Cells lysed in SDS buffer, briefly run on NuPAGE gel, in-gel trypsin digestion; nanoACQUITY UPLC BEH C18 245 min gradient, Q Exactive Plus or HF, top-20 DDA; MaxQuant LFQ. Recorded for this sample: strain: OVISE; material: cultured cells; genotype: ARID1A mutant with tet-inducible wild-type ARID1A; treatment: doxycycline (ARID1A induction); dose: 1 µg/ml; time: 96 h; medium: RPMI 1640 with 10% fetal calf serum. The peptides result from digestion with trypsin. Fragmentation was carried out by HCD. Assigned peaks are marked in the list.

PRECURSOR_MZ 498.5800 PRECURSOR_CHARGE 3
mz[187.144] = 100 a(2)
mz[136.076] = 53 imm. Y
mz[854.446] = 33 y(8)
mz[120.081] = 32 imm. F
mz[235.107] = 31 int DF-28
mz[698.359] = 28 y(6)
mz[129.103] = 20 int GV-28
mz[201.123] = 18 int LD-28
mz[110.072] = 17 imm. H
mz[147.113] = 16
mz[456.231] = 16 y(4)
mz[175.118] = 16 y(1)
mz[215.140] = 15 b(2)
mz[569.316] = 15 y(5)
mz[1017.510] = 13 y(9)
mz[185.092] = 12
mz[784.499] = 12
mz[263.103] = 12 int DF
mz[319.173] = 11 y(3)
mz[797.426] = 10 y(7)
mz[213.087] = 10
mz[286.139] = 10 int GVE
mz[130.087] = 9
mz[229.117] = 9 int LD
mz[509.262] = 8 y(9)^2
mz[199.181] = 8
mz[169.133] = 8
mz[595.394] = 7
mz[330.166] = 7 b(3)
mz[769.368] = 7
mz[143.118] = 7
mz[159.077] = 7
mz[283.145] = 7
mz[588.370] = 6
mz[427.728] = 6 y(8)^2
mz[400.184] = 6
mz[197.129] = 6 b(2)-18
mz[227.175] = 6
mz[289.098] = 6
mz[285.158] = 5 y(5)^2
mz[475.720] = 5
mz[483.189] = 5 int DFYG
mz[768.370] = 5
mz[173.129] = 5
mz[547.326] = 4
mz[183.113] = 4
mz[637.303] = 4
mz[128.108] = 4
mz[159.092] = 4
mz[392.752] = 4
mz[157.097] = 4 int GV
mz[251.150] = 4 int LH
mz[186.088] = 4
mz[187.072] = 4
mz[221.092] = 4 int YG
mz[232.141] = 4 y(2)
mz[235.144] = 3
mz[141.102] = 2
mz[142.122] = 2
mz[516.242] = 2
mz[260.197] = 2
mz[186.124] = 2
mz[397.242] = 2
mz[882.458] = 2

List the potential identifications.
TLDFYGVELHSGR [fairly high]

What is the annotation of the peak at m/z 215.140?
m/z 215.140 is labelled b(2), which refers to the first 2 residues (TL), charge 1+.

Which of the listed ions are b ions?
b2 and b3.

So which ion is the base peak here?
The peak at m/z 187.144 comes from a(2), that is, the first 2 residues (TL), charge 1+, minus CO.

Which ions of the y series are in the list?
y1, y2, y3, y4, y5, y6, y7, y8 and y9.